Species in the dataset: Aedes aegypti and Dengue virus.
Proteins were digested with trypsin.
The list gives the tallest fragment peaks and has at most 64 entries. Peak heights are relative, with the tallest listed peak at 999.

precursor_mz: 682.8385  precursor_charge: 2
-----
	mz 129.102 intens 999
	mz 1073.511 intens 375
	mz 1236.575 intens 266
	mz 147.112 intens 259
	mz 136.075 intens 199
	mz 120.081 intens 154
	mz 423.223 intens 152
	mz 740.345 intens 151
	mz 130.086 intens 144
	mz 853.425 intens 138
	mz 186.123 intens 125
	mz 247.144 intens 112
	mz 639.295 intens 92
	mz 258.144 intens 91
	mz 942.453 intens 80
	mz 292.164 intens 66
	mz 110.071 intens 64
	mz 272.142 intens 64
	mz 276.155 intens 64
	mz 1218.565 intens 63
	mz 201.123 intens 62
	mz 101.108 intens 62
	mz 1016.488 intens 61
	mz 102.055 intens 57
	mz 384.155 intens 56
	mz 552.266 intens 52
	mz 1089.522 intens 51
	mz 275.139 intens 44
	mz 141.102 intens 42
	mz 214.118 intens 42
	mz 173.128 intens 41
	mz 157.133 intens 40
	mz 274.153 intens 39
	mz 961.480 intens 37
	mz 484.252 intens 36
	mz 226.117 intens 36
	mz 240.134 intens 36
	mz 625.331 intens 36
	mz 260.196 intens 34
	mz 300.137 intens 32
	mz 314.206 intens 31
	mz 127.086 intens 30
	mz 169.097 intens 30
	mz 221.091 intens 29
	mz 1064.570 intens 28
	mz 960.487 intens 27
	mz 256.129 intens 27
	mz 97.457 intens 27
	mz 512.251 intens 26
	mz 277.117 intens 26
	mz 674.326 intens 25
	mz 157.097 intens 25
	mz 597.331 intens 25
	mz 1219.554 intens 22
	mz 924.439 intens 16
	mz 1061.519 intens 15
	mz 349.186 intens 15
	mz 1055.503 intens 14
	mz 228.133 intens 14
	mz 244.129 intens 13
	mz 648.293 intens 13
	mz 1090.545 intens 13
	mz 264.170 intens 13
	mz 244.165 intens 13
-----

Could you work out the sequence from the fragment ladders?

The precursor at m/z 682.8385, charge 2+, has a neutral mass of 1363.662 Da.

y ladder (C-terminus first), start = water + proton (19.018):
y1 147.112: +128.094 = K
y2 276.155: +129.043 = E
y3 423.223: +147.068 = F
y4 552.266: +129.043 = E
y5 639.295: +87.029 = S
y6 740.345: +101.050 = T
y7 853.425: +113.080 = L/I
y8 1016.488: +163.063 = Y
y9 1073.511: +57.023 = G
y10 1236.575: +163.064 = Y
What is left from the last y ion to MH+: 128.09 = K

b-ion ladder, read starting at the N-terminus, from a single proton (1.007):
b2 292.164: +291.157 = maybe K + Y; order not shown
b3 349.186: +57.022 = G
b4 512.251: +163.065 = Y
b5 625.331: +113.080 = L/I
b? 942.453: +317.122 = maybe M + W; order not shown
b? 1089.522: +147.069 = F
b? 1218.565: +129.043 = E
Going from the last b ion to the whole peptide (MH+ minus water): 128.09 = K

The peptide comes out as KYGYLTSEFEK, calculated mass 1363.666 Da. These steps cannot tell L from I.

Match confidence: 0.99
Peaks accounted for: y1 (147.112); y2 (276.155); y3 (423.223); y4 (552.266); y5 (639.295); y6 (740.345); y7 (853.425); y8 (1016.488); y9 (1073.511); y10 (1236.575); b2 (292.164); b3 (349.186); b4 (512.251); b5 (625.331); b8 (942.453); b9 (1089.522); b10 (1218.565); y1-H2O (129.102); y1-NH3 (130.086); y2-H2O (258.144); y9-H2O (1055.503); y10-NH3 (1219.554); b2-H2O (274.153); b2-NH3 (275.139); b8-H2O (924.439); a1 (101.108); a2 (264.170); a4 (484.252); parent-NH3(2+) (674.326); YG internal (221.091); EF internal (277.117); YGY internal (384.155); Imm-E (102.055); Imm-F (120.081); Imm-Y (136.075)